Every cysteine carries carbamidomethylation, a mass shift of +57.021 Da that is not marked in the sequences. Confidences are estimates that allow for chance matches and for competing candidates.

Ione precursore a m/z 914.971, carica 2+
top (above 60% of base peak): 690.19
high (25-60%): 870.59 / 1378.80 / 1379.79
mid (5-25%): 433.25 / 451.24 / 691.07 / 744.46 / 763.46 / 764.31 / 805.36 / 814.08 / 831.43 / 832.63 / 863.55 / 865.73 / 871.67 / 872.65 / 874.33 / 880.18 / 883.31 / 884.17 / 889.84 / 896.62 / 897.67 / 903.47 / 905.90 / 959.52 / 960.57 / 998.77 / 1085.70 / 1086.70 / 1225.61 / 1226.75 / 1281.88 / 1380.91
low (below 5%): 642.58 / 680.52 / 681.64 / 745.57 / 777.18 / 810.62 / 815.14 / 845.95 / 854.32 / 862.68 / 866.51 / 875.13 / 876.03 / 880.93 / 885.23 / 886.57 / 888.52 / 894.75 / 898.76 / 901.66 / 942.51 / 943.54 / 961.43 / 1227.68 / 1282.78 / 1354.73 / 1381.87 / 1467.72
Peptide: AMTM(+15.99)PPVSQPEGSIVLR [90%]
Elemental formula: C78H133N21O25S2
Intensity explained: 59%
Bonds covered: 7 of 16
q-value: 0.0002
Organism: Mus musculus
Observed mass: 1827.927 Da
Order not fixed by the main ion series: A1-M2, P6-V7, P10-R17
Assigned peaks: 433.25 -> b4-H2O, 451.24 -> b4, 690.19 -> y13++, 744.46 -> b7, 763.46 -> y14++, 814.08 -> y15++, 831.43 -> b8, 870.59 -> y8, 871.67 -> y8 13C, 905.90 -> precursor-H2O++, 942.51 -> b9-NH3, 959.52 -> b9, 960.57 -> b9 13C, 998.77 -> y9, 1085.70 -> y10, 1086.70 -> y10 13C, 1225.61 -> b12-NH3, 1281.88 -> y12, 1282.78 -> y12 13C, 1378.80 -> y13, 1379.79 -> y13 13C

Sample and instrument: The sample was sourced from Mus musculus. Conditions of this sample: run type: fraction series; material: brain; extract: whole proteome, in-gel tryptic digest; fraction: 2. Peptides were generated by digestion with trypsin. Acquisition details: instrument LTQ Orbitrap, fragmentation CID. Fragment tolerance: 0.5 m/z.